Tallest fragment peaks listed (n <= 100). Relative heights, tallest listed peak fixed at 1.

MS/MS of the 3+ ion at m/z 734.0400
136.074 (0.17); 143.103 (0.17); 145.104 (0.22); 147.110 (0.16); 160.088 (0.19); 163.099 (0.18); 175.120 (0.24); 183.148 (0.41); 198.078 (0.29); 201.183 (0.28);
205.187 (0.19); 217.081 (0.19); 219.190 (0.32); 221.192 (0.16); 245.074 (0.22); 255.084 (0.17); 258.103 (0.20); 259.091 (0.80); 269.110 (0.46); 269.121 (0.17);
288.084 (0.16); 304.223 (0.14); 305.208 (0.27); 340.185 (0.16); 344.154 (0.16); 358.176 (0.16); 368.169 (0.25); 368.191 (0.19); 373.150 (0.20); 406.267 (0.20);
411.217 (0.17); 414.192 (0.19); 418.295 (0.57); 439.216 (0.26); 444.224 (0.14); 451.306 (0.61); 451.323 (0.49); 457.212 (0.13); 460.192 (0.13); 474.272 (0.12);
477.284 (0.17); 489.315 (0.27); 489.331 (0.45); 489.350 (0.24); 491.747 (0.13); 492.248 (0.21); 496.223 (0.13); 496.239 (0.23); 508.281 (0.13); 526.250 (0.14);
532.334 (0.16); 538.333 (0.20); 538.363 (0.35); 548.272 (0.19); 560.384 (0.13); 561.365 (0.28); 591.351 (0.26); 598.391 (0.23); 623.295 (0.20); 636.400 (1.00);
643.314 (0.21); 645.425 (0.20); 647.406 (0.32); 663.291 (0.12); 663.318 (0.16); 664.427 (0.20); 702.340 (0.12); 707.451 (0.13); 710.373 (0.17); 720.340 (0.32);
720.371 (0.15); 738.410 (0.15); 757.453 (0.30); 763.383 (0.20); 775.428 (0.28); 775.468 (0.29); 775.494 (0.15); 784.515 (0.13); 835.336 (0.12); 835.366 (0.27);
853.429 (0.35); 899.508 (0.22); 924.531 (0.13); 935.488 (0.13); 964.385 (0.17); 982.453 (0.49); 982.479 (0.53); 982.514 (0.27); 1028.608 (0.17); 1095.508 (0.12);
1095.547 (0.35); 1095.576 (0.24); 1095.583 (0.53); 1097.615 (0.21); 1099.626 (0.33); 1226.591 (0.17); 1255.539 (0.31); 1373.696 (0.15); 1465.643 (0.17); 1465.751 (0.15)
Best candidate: [+304.2054]-IAFVPISGFEGDN[+0.9840]MIER (60%)
Observed mass: 2199.098 Da
Labelled peaks: 175.12 is y1, 418.30 is b1, 489.33 is b2, 636.40 is b3, 663.32 is y5, 835.37 is y7, 964.39 is y8, 1255.54 is y11, 1465.64 is y13

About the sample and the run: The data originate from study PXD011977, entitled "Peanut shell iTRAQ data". Source species: Arachis hypogaea. Conditions of this sample: run type: fraction series; material: shell; extract: high-pH reversed-phase peptide fraction; itraq channels: mixed treatment conditions. Peptides were generated by digestion with trypsin. Data were collected on TripleTOF 5600.